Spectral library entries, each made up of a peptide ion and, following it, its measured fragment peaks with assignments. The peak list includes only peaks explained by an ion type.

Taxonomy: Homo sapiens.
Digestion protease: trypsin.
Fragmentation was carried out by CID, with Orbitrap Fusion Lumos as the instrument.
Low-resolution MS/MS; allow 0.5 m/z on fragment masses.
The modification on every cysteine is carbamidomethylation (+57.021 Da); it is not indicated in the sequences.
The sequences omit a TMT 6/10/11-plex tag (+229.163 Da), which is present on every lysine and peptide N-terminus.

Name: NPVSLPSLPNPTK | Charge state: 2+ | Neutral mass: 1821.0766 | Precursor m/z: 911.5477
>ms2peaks
344.25[23.20] = b1
376.33[33.28] = y1
574.43[45.65] = y3
627.32[38.53] = b4
722.47[22.98] = b5-H2O
723.42[31.13] = b5-NH3
740.50[89.04] = b5
741.47[34.28] = b5 isotope
785.46[100.00] = y5
786.46[57.91] = y5 isotope
1009.67[19.73] = a8
1037.66[19.66] = b8
1082.62[92.95] = y8
1429.67[21.53] = b12-NH3
Probability correct: 0.99

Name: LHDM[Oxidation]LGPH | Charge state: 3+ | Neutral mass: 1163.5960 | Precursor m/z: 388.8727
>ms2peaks
156.04[31.34] = y1
240.75[43.39] = b2++
253.20[13.32] = y2
298.21[86.72] = b3++
310.12[21.01] = y3
343.22[46.09] = b1 or y6++
382.87[100.00] = precursor-H2O+++
423.24[40.63] = y4
428.21[19.62] = b5++
456.81[97.94] = b6++
480.28[44.88] = b2
505.30[40.25] = b7++
570.25[21.83] = y5
595.24[10.00] = b3
685.25[11.72] = y6
Probability correct: 0.99

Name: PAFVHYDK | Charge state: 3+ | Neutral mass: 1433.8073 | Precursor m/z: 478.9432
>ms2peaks
376.28[26.49] = y1
377.27[9.35] = y1 isotope
391.28[87.50] = b5++
396.24[41.55] = y4++
398.25[2.37] = b2
445.76[3.21] = y5++
472.89[10.96] = b6++
491.30[44.87] = y2
492.27[3.56] = y2 isotope
530.25[13.51] = b7++
545.34[20.34] = b3
546.36[1.35] = b3 isotope
644.36[100.00] = b4
645.34[10.55] = b4 isotope
654.34[89.99] = y3
655.33[9.64] = y3 isotope
781.48[6.34] = b5
791.44[5.91] = y4
Probability correct: 0.99